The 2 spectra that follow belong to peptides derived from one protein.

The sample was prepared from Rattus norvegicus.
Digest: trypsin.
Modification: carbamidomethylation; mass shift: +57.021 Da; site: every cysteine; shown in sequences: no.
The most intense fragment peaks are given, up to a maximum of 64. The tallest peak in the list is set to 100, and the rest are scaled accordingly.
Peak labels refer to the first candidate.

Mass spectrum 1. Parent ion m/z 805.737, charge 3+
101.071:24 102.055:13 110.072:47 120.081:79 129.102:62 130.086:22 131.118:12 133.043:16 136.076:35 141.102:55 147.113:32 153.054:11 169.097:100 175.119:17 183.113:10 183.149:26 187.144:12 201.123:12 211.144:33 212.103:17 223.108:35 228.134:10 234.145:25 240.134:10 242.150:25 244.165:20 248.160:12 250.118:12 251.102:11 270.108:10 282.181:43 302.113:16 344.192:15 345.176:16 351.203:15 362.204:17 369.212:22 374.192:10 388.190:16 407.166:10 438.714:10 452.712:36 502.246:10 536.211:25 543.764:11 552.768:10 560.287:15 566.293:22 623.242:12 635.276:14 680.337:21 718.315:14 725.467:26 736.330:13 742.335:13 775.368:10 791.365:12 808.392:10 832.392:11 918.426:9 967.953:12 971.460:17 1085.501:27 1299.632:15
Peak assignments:
y1 +K: 147.113
y2 +S: 234.145
y3 +Q: 362.204
y5 +GF: 566.293
y6 +N: 680.337
y7 +Q: 808.392
y8 +Y: 971.460
y9 +N: 1085.501
y11 +TI: 1299.632
b2 +IP: 211.144
b3 +A: 282.181
y1-H2O: 129.102
y1-NH3: 130.086
y3-H2O: 344.192
y3-NH3: 345.176
y7-NH3: 791.365
a2: 183.149
internal-PGD: 270.108
internal-PALS: 369.212
internal-PGDH: 407.166
internal-PGDHE: 536.211
internal-PGDHEV: 635.276
imm(Q): 101.071
imm(E): 102.055
imm(H): 110.072
imm(F): 120.081
imm(Y): 136.076
Possible peptides:
1. IPALSPGDHEVTINYQNGFQSK [0.98]

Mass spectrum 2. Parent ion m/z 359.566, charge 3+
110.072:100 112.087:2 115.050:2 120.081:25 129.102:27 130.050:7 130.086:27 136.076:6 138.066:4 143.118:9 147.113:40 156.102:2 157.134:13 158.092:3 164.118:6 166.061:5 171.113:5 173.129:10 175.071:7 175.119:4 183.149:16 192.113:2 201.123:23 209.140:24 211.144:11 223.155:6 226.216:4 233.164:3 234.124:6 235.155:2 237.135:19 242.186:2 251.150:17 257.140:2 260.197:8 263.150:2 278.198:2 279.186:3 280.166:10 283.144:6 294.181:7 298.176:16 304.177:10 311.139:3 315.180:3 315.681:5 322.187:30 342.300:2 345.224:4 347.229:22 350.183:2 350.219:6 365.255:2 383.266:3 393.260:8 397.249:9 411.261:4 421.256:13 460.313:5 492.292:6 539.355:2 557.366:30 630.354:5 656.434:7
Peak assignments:
y1 +K: 147.113
y2 +L: 260.197
y3 +S: 347.229
y4 +I: 460.313
y5 +P: 557.366
y5++: 279.186
y6 +V: 656.434
y7++ +H: 397.249
b2 +VA: 171.113
b4 +LH: 421.256
y1-H2O: 129.102
y1-NH3: 130.086
y2-H2O: 242.186
y5-H2O: 539.355
a2: 143.118
a4: 393.260
internal-IS-CO: 173.129
internal-PI-CO: 183.149
internal-IS: 201.123
internal-HV-CO: 209.140
internal-PI: 211.144
internal-LH-CO: 223.155
internal-HV: 237.135
internal-LH: 251.150
internal-PIS-H2O: 280.166
internal-PIS: 298.176
internal-ALH: 322.187
internal-LHV: 350.219
internal-PISL: 411.261
imm(H): 110.072
Possible peptides:
1. VALHVPISLK [0.99]

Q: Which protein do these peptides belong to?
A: Leukemia inhibitory factor receptor (Lifr, O70535).

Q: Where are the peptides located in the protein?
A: IPALSPGDHEVTINYQNGFQSK (99-120), VALHVPISLK (427-436).

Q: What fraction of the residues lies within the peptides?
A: 32 of its 1093 residues (3%).